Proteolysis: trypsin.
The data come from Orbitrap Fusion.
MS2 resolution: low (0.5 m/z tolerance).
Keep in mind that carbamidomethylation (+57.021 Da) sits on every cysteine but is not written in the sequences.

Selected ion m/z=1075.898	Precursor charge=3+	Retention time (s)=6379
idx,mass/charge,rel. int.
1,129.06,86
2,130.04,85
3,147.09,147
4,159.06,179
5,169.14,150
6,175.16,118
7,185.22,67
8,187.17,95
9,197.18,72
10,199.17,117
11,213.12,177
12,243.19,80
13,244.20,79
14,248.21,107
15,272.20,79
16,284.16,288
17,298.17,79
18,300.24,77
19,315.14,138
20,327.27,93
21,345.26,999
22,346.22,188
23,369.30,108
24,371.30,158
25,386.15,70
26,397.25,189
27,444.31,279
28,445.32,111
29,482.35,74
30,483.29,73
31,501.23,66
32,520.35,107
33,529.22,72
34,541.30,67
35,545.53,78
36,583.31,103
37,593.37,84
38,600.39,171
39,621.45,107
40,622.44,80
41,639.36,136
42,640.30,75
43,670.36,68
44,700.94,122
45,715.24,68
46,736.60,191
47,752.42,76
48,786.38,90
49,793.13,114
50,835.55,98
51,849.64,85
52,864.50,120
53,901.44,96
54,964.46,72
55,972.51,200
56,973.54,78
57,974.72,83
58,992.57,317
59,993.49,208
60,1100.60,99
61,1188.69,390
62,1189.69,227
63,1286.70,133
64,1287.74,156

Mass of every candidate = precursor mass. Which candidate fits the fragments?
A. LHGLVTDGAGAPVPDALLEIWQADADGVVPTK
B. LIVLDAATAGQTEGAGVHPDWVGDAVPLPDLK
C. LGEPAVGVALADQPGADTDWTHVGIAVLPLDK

The answer is A. Tally of matched b and y ions: 24 for A, 2 for B and 3 for C.

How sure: secure
Interpreted peaks: y1-H2O at 129.06, y1 at 147.09, imm(W) at 159.06, y2 at 248.21, y5^2+ at 272.20, y3-H2O at 327.27, y3 at 345.26, b8^2+ at 397.25, y4 at 444.31, y4 isotope at 445.32, b5 at 520.35, b12^2+ at 545.53, y6-NH3 at 583.31, a6 at 593.37, y6 at 600.39, b6 at 621.45, b16^2+ at 736.60, y8 at 786.38, b17^2+ at 793.13, b18^2+ at 849.64, b9 at 864.50, y9 at 901.44, a11 at 964.46, y10 at 972.51, y10 isotope at 973.54, b11 at 992.57, b11 isotope at 993.49, y11 at 1100.60, b13 at 1188.69, b13 isotope at 1189.69, y12 at 1286.70